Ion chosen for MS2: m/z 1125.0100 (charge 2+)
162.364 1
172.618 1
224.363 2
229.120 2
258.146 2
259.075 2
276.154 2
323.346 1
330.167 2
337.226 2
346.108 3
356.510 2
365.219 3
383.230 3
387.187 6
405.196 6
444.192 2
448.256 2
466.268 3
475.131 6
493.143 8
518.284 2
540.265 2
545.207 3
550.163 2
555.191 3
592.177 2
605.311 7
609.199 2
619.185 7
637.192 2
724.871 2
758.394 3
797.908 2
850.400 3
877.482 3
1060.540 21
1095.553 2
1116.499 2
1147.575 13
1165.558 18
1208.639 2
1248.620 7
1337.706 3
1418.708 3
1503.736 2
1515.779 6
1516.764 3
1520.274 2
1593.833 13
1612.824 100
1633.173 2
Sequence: (pyro)-QM(ox)SM(ox)GSPPGLTSPLNMSIEEK
Conf.: confident, 99%
Modified residues: cyclisation to pyroglutamate on the N-terminus, oxidation on M2 and oxidation on M4 | Formula: C93H153N23O35S3 | Calculated mass: 2248.0062 Da | Precursor mass error: -0.3 ppm | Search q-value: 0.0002 | Precursor neutral mass: 2248.005 Da
Matched peaks: 1612.824 = y15 | 1060.540 = y9 | 1147.575 = y10 | 493.143 = b4 | 1248.620 = y11 | 605.311 = y5 | 619.185 = b6-H2O | 1515.779 = y14 | 475.131 = b4-H2O | 387.187 = y3-H2O | 405.196 = y3 | 466.268 = int(PPGLT) | 850.400 = y7 | 758.394 = y14 2+ | 365.219 = int(PPGL) | 1418.708 = y13 | 346.108 = b3 | 797.908 = y15-H2O 2+ | 276.154 = y2 | 1116.499 = parent-NH3 2+ | 609.199 = a6 | 518.284 = y4 | 637.192 = b6 | 550.163 = b5 | 330.167 = int(SIE) | 259.075 = b2 | 258.146 = y2-H2O

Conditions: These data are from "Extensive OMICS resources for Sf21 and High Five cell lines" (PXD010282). The study covers Spodoptera frugiperda and Trichoplusia ni. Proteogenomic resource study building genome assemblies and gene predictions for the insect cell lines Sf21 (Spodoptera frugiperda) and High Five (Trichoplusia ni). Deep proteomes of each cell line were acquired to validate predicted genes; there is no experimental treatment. Experimental condition: strain: High Five; material: cells; extract: tryptic peptides, high pH reversed-phase prefractionated; method: MaxQuant Andromeda peak list, HCD FTMS. For digestion, trypsin was used. Processing: isotope clusters collapsed and converted to charge 1; other peaks left as measured.